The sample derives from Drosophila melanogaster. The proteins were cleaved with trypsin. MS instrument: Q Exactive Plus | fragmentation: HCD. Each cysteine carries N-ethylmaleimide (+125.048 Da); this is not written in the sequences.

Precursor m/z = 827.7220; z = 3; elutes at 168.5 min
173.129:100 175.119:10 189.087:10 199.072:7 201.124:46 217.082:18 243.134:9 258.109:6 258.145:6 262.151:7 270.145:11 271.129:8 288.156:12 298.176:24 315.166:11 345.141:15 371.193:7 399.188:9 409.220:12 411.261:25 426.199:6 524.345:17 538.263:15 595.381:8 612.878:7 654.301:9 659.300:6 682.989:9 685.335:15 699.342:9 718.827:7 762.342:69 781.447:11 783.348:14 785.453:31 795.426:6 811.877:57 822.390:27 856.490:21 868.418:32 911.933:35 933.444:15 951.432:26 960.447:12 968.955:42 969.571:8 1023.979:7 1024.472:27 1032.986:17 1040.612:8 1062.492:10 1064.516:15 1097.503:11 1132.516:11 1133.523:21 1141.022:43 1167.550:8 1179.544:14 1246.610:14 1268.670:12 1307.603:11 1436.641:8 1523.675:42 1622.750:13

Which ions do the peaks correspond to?
175.119 y_1 | 262.151 y_2 | 409.220 y_3 | 538.263 y_4 | 685.335 y_5 | 822.390 y_6 | 951.432 y_7 | 1064.516 y_8 | 1179.544 y_9 | 1307.603 y_10 | 654.301 y_10++ | 1436.641 y_11 | 718.827 y_11++ | 1523.675 y_12 | 762.342 y_12++ | 1622.750 y_13 | 811.877 y_13++ | 868.418 y_14++ | 911.933 y_15++ | 968.955 y_16++ | 1032.986 y_17++ | 1097.503 y_18++ | 1141.022 y_19++ | 201.124 b_2 | 288.156 b_3 | 659.300 b_6 | 960.447 y_16-NH3++ | 1023.979 y_17-H2O++ | 1024.472 y_17-NH3++ | 1132.516 y_19-NH3++ | 270.145 b_3-H2O | 399.188 b_4-H2O | 173.129 a_2 | 189.087 internal SE-CO | 199.072 internal SE-H2O | 217.082 internal SE | 243.134 internal IE | 258.109 internal EQ | 315.166 internal NSL | 345.141 internal SEQ

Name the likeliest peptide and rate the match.
SLSEQNSLVSEQDIEHFEFSR (99%)
Looks chimeric with: SGIQCALAPLTTTPR, 2+, precursor 827.43. Ions: 258.145 b_3 | 785.453 y_7 | 856.490 y_8 | 969.571 y_9 | 1040.612 y_10 | 1268.670 y_11